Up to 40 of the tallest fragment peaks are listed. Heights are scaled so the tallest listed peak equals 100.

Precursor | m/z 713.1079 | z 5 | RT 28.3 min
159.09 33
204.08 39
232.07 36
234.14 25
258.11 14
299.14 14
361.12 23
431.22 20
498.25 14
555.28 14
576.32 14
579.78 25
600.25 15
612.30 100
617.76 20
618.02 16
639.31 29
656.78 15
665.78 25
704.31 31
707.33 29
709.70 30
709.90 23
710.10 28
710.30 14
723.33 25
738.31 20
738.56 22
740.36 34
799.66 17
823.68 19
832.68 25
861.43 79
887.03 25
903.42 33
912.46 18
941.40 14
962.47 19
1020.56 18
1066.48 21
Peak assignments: y2 +SK 234.14 | y4 +TY 498.25 | y5 +G 555.28 | y6 +G 612.30 | y7 +Q 740.36 | y8 +Y 903.42 | y9 +Y 1066.48 | b2 +C(cam)A 232.07 | b3 +E 361.12 | b21³⁺ 799.66 | b22³⁺ +V 832.68 | b23³⁺ +Y 887.03 | b24³⁺ +Y 941.40 | y7-NH3 723.33 | a2 204.08 | precursor-NH3⁵⁺ 709.70 | EQ internal 258.11 | imm(W) 159.09 | precursor-NH3⁵⁺+i 709.90 | precursor-NH3⁵⁺+2i 710.10 | precursor-NH3⁵⁺+3i 710.30
Match: C(cam)AEQDGSGWWMNKC(cam)HAGHLNGVYYQGGTYSK
Reliability: 90%
Next best: nothing close
Share of listed intensity explained: 57%
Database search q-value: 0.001
Observed mass: 3560.503 Da
Cleavage: one end was not made by the enzyme
Order not fixed by the main ion series: C1-A2, Q4-G21, T28-Y29, S30-K31

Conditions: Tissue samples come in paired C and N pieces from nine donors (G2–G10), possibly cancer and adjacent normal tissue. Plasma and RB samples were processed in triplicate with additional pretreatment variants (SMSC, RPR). Sample details: material: plasma. enzyme=trypsin. How were the ions fragmented? By HCD.